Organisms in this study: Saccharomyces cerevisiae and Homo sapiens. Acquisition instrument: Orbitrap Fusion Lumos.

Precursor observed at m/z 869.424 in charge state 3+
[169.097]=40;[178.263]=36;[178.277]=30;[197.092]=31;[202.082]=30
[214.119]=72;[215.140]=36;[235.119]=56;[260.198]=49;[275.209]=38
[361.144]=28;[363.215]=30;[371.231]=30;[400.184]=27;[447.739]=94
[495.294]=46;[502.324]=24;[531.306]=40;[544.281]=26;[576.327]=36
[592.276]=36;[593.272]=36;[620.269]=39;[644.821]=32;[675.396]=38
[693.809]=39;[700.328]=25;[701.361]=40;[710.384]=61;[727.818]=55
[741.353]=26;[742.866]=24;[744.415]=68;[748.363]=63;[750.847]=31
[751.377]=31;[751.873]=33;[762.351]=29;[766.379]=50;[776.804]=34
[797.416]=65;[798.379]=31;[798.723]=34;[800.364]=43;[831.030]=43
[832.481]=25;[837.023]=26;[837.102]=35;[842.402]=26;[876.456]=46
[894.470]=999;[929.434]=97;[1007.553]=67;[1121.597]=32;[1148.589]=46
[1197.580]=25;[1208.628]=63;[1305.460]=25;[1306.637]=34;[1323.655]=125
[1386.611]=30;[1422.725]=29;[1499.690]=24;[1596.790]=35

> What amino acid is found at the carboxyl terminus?
The residue is lysine (K).

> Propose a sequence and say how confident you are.
#1 VNPHKVS[+79.9663]PASSVDSNIPSSQGYKK, almost certain, 98%

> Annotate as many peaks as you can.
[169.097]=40 int PA;[178.263]=36 none;[178.277]=30 none;[197.092]=31 b2-17;[202.082]=30 int SN
[214.119]=72 b2;[215.140]=36 none;[235.119]=56 int PH;[260.198]=49 none;[275.209]=38 y2
[361.144]=28 none;[363.215]=30 int PHK;[371.231]=30 none;[400.184]=27 int PSSQ;[447.739]=94 y8^2
[495.294]=46 y4;[502.324]=24 none;[531.306]=40 none;[544.281]=26 none;[576.327]=36 b5
[592.276]=36 none;[593.272]=36 none;[620.269]=39 int PSSQGY;[644.821]=32 none;[675.396]=38 b6
[693.809]=39 none;[700.328]=25 none;[701.361]=40 none;[710.384]=61 y6;[727.818]=55 none
[741.353]=26 none;[742.866]=24 none;[744.415]=68 b7-98;[748.363]=63 none;[750.847]=31 none
[751.377]=31 b15-98^2;[751.873]=33 b15-98^2 iso1;[762.351]=29 none;[766.379]=50 none;[776.804]=34 none
[797.416]=65 y7;[798.379]=31 y22^3;[798.723]=34 y22^3 iso1;[800.364]=43 b15^2;[831.030]=43 none
[832.481]=25 none;[837.023]=26 none;[837.102]=35 none;[842.402]=26 b7;[876.456]=46 y8-18
[894.470]=999 y8;[929.434]=97 none;[1007.553]=67 y9;[1121.597]=32 y10;[1148.589]=46 none
[1197.580]=25 none;[1208.628]=63 y11;[1305.460]=25 none;[1306.637]=34 y12-17;[1323.655]=125 y12
[1386.611]=30 none;[1422.725]=29 y13;[1499.690]=24 none;[1596.790]=35 y15